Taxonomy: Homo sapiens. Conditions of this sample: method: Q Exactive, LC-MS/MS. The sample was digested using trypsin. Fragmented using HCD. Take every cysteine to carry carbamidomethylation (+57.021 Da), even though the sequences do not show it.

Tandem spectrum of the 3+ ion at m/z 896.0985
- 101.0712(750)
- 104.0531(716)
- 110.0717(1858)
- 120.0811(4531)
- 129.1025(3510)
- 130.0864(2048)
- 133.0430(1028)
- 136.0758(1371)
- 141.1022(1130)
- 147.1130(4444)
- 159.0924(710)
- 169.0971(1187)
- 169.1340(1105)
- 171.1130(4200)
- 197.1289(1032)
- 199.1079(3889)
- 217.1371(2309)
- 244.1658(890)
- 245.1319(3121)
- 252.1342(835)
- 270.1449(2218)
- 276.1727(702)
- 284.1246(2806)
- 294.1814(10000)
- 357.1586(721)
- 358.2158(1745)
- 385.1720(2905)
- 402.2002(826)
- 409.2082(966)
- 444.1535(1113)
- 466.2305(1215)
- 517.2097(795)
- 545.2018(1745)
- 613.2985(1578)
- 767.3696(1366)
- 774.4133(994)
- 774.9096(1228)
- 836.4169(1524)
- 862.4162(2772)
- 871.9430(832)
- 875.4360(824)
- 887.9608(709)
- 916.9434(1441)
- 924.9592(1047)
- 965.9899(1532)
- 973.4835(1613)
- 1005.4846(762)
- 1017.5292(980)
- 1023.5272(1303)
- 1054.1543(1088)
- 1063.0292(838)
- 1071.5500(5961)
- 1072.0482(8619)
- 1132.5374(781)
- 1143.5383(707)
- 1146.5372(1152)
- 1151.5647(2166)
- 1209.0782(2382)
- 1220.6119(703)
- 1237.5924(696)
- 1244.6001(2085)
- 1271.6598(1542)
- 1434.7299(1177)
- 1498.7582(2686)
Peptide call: TPADCPVIAIDSFRHMYVFGDFK, probability 99%
Calculated mass: 2685.2720 Da
Error: +0.6 ppm
Order not shown by the fragments: P6-V7, A9-D11, S12-R14, H15-M16, Y17-V18
What each peak is:
  104.05 M immonium
  110.07 H immonium
  120.08 F immonium
  129.10 y1-H2O
  130.09 y1-NH3
  133.04 C(cam) immonium
  136.08 Y immonium
  141.10 int PA-CO
  147.11 y1
  169.10 int PA
  169.13 int PV-CO
  171.11 a2
  197.13 int PV
  199.11 b2
  252.13 b3-H2O
  270.14 b3
  276.17 y2-H2O
  284.12 int PAD
  294.18 y2
  357.16 int CPV
  385.17 b4
  409.21 y3
  444.15 int PADC
  466.23 y4
  517.21 a5
  545.20 b5
  613.30 y5
  767.37 y12^2+
  862.42 y22^3+
  875.44 y7
  916.94 y15^2+
  973.48 y16^2+
  1063.03 y18-NH3^2+
  1071.55 y18^2+
  1072.05 y18^2+ isotope
  1143.54 y9
  1151.56 y19^2+
  1209.08 y20^2+
  1244.60 y21^2+